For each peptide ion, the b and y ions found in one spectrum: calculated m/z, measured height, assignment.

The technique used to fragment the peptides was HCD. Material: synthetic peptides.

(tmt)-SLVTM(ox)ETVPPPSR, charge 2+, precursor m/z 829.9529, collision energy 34
[175.119] 24 y1+
[317.202] 35 b1+
[430.286] 47 b2+
[456.257] 18 y4+
[529.355] 47 b3+
[553.309] 100 y5+
[630.402] 18 b4+
[652.378] 12 y6+
[753.425] 18 y7+
[882.468] 6 y8+
[1007.528] 12 b7+
[1106.596] 12 b8+

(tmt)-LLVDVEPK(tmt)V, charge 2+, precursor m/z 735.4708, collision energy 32
[343.254] 65 b1+
[456.338] 52 b2+
[475.344] 3 y2+
[555.407] 31 b3+
[572.397] 100 y3+
[670.434] 58 b4+
[676.931] 24 b8++
[701.440] 19 y4+
[769.502] 15 b5+
[800.508] 30 y5+
[898.545] 31 b6+
[915.535] 19 y6+
[1014.603] 14 y7+
[1127.687] 13 y8+

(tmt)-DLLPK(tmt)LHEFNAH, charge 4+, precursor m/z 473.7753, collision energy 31
[156.077] 58 y1+
[227.114] 10 y2+
[341.157] 6 y3+
[345.197] 10 b1+
[377.667] 23 y6++
[425.944] 19 b7+++
[441.245] 8 y9+++
[458.281] 31 b2+
[468.959] 38 b8+++
[488.225] 19 y4+
[513.342] 82 b5++
[517.982] 9 b9+++
[555.996] 55 b10+++
[569.884] 100 b6++
[571.365] 22 b3+
[579.675] 55 b11+++
[612.838] 4 y8++
[617.268] 24 y5+
[638.413] 20 b7++
[661.364] 14 y9++
[754.327] 11 y6+

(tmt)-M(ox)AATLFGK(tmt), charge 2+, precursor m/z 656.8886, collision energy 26
[376.276] 30 y1+
[377.206] 60 b1+
[433.297] 76 y2+
[448.243] 31 b2+
[519.280] 49 b3+
[580.366] 100 y3+
[620.328] 41 b4+
[693.450] 77 y4+
[733.412] 47 b5+
[794.497] 69 y5+
[865.534] 56 y6+
[880.480] 36 b6+
[936.572] 96 y7+

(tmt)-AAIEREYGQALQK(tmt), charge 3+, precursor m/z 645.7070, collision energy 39
[301.207] 44 b1+
[372.244] 48 b2+
[376.276] 100 y1+
[385.740] 17 b5++
[450.261] 15 b6++
[485.328] 61 b3+
[504.334] 93 y2+
[531.793] 4 b7++
[560.303] 14 b8++
[614.371] 48 b4+
[617.418] 65 y3+
[624.333] 45 b9++
[659.851] 42 b10++
[661.375] 29 y9++
[688.456] 53 y4+
[716.393] 28 b11++
[725.896] 9 y10++
[770.472] 5 b5+
[780.423] 30 b12++
[782.438] 10 y11++
[816.514] 7 y5+
[817.957] 27 y12++
[873.536] 26 y6+
[1036.599] 11 y7+
[1165.641] 12 y8+
[1247.658] 5 b9+
[1318.695] 5 b10+
[1431.779] 5 b11+

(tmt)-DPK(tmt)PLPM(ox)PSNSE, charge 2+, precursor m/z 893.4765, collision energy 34
[148.060] 2 y1+
[235.092] 8 y2+
[345.197] 100 b1+
[349.135] 5 y3+
[436.167] 3 y4+
[442.250] 3 b2+
[533.220] 49 y5+
[553.852] 17 b6++
[627.370] 21 b7++
[680.256] 1 y6+
[719.412] 3 b9++
[776.434] 3 b10++
[777.308] 8 y7+
[799.508] 24 b3+
[819.950] 1 b11++
[896.561] 5 b4+
[987.445] 2 y9+
[1009.645] 20 b5+
[1106.697] 1 b6+
[1253.733] 2 b7+
[1441.756] 2 y11+

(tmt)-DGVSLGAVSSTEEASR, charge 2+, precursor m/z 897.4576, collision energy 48
[175.119] 69 y1+
[262.151] 15 y2+
[333.188] 39 y3+
[345.197] 100 b1+
[402.219] 86 b2+
[462.231] 26 y4+
[501.287] 49 b3+
[588.319] 59 b4+
[591.273] 5 y5+
[692.321] 5 y6+
[701.403] 18 b5+
[758.425] 58 b6+
[779.353] 5 y7+
[829.462] 45 b7+
[866.385] 5 y8+
[928.530] 8 b8+
[965.453] 3 y9+
[1015.562] 2 b9+
[1093.512] 5 y11+
[1206.596] 3 y12+
[1449.718] 6 y15+

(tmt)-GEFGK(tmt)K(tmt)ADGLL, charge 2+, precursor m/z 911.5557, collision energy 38
[287.192] 4 b1+
[416.234] 12 b2+
[417.234] 1 y4+
[489.295] 1 b5++
[563.303] 4 b3+
[620.324] 1 b4+
[630.408] 2 y8++
[667.924] 11 b6++
[703.442] 9 b7++
[703.942] 7 y9++
[760.956] 100 b8++
[768.464] 2 y10++
[789.466] 14 b9++
[845.529] 6 y6+
[846.008] 11 b10++
[977.582] 4 b5+
[1259.809] 3 y8+
[1406.877] 3 y9+
[1535.920] 2 y10+

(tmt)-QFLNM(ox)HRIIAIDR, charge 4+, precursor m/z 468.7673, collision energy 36
[120.081] 64 immonium F
[175.119] 70 y1+
[290.146] 8 y2+
[331.870] 3 y8+++
[358.229] 100 b1+
[391.545] 2 b7+++
[403.230] 14 y3+
[428.772] 9 y7++
[474.267] 35 y4+
[497.301] 29 y8++
[505.297] 95 b2+
[508.763] 1 b6++
[570.819] 7 y9++
[586.813] 8 b7++
[618.381] 19 b3+
[627.840] 11 y10++
[643.355] 4 b8++
[684.382] 2 y11++
[700.435] 14 y6+
[732.424] 12 b4+

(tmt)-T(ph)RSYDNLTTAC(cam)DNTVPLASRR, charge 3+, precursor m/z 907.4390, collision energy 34
[175.119] 36 y1+
[331.220] 5 y2+
[350.217] 31 y6++
[399.751] 11 y7++
[411.184] 3 b1+
[450.275] 10 y8++
[489.289] 3 y4+
[507.296] 100 y9++
[523.729] 2 b6++
[564.810] 3 y10++
[602.373] 6 y5+
[644.825] 5 y11++
[680.344] 6 y12++
[699.426] 31 y6+
[730.867] 5 y13++
[894.955] 38 y16++
[1013.585] 5 y9+
[1077.516] 10 y19++
[1592.698] 4 b11+